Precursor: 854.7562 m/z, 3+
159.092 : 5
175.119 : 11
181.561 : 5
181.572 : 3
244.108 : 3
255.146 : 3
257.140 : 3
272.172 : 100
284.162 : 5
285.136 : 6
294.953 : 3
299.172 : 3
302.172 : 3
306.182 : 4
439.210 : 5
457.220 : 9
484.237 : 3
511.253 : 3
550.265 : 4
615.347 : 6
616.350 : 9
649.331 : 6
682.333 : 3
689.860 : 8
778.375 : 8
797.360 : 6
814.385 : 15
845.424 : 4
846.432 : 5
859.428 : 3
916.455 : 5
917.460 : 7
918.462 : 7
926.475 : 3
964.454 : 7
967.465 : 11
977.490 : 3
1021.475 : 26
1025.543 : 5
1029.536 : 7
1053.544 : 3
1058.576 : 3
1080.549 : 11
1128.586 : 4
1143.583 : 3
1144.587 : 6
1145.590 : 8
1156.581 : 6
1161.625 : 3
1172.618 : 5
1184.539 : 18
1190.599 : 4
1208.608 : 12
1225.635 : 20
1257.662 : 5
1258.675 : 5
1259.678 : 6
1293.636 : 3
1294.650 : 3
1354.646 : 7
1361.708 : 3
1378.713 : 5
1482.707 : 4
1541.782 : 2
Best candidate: HFATPQDK(ac)LQK(ac)YGWEVYDPR
Estimated confidence: probable
Elemental formula: C119H168N30O34 | Calculated monoisotopic mass: 2561.2339 Da | Bonds covered: 15 of 19 | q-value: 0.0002 | Protein match: Mannosyl-oligosaccharide glucosidase (CWH41, P53008) | Species: Saccharomyces cerevisiae
Peak annotations: 175.119 -> y1 +R, 272.172 -> y2 +P, 550.265 -> y4 +YD, 649.331 -> y5 +V, 778.375 -> y6 +E, 964.454 -> y7 +W, 1021.475 -> y8 +G, 1184.539 -> y9 +Y, 1354.646 -> y10 +K(ac), 1482.707 -> y11 +Q, 285.136 -> b2 +HF, 457.220 -> b4 +AT, 682.333 -> b6 +PQ, 797.360 -> b7 +D, 967.465 -> b8 +K(ac), 484.237 -> b8++, 1080.549 -> b9 +L, 1208.608 -> b10 +Q, 1378.713 -> b11 +K(ac), 689.860 -> b11++, 1541.782 -> b12 +Y, 255.146 -> y2-NH3, 439.210 -> b4-H2O, 1190.599 -> b10-H2O, 257.140 -> a2, 244.108 -> internal GW, 299.172 -> internal QK(ac), 511.253 -> internal PQDK(ac), 159.092 -> imm W

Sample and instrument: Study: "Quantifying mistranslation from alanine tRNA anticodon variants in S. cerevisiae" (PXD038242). Sampled organism(s): Saccharomyces cerevisiae. Experimental condition: material: cells; medium: medium lacking leucine and uracil. Protease for the digest: trypsin. Setup: Orbitrap Eclipse, HCD.